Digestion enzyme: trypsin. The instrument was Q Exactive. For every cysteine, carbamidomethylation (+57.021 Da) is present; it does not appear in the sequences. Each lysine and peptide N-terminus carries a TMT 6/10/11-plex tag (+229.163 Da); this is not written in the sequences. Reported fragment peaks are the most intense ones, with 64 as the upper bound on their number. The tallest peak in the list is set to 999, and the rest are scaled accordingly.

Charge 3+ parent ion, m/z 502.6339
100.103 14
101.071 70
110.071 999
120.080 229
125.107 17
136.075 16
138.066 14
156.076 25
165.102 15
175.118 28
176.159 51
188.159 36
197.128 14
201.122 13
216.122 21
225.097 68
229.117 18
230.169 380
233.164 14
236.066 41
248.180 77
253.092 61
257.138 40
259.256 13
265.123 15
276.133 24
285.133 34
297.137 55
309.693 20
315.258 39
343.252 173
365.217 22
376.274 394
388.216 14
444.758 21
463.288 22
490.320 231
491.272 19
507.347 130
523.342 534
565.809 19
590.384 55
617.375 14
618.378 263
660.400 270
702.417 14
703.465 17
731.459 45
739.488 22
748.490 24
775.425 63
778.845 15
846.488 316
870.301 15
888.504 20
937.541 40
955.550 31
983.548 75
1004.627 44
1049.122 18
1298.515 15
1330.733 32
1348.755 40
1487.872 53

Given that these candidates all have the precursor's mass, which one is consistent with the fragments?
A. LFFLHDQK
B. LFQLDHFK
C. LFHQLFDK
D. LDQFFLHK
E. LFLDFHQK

(B)
Matches (b and y ions) = 4 for A, 14 for B, 4 for C, 3 for D and 4 for E.

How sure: confident
What each peak is: 101.071: imm(Q); 110.071: imm(H); 120.080: imm(F); 201.122: int. LD-CO; 225.097: int. DH-CO; 229.117: int. LD; 230.169: intact tag; 253.092: int. DH; 257.138: int. HF-CO; 276.133: int. FQ; 285.133: int. HF; 315.258: a1; 343.252: b1; 376.274: y1; 388.216: y4²⁺; 444.758: y5²⁺; 490.320: b2; 523.342: y2; 565.809: b7²⁺; 590.384: a3; 618.378: b3; 660.400: y3; 703.465: a4; 731.459: b4; 775.425: y4; 846.488: b5; 888.504: y5; 955.550: a6; 983.548: b6